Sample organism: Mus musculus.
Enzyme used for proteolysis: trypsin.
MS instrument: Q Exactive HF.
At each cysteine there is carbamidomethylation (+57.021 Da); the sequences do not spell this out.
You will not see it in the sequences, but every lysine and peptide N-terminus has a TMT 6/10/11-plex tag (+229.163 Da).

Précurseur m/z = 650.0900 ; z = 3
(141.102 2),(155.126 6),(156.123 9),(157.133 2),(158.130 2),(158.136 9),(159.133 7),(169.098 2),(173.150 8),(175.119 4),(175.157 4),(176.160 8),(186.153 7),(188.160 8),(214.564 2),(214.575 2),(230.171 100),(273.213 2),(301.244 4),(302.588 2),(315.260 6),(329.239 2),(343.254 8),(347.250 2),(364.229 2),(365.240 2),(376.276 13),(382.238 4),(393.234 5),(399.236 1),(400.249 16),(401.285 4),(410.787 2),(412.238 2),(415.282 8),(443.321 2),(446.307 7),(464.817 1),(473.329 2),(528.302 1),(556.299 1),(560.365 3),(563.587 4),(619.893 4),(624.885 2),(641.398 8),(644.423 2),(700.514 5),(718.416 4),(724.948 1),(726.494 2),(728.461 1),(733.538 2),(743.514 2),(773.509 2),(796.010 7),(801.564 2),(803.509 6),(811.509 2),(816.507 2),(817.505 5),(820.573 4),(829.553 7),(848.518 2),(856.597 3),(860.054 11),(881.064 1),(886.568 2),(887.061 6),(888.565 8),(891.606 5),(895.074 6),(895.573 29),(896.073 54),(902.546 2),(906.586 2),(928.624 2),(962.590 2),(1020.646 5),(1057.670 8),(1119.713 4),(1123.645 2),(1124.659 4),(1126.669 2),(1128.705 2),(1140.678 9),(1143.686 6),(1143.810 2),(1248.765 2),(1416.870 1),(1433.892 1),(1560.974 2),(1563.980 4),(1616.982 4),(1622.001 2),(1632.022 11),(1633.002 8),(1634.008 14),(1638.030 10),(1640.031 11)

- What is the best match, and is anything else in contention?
  LKEVEASKK
Estimated probability: 90%

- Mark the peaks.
  230.171 → intact tag
315.260 → a1
343.254 → b1
376.276 → y1
410.787 → y3++
415.282 → b3++
446.307 → y4++
464.817 → b4++
560.365 → y6++
624.885 → y7++
644.423 → precursor-NH3+++
700.514 → b2
733.538 → y2
801.564 → a3
803.509 → y8++
820.573 → y3
829.553 → b3
891.606 → y4
928.624 → b4
1020.646 → y5
1057.670 → b5
1119.713 → y6
1128.705 → b6
1248.765 → y7

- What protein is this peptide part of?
  Protein kinase C and casein kinase II substrate protein 3 (Pacsin3, Q99JB8), residues 147 to 155.

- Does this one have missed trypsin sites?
  2; cleavage was missed after K2 and K8.

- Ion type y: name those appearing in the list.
  y1, y2, y3, y4, y5, y6, y7 and y8.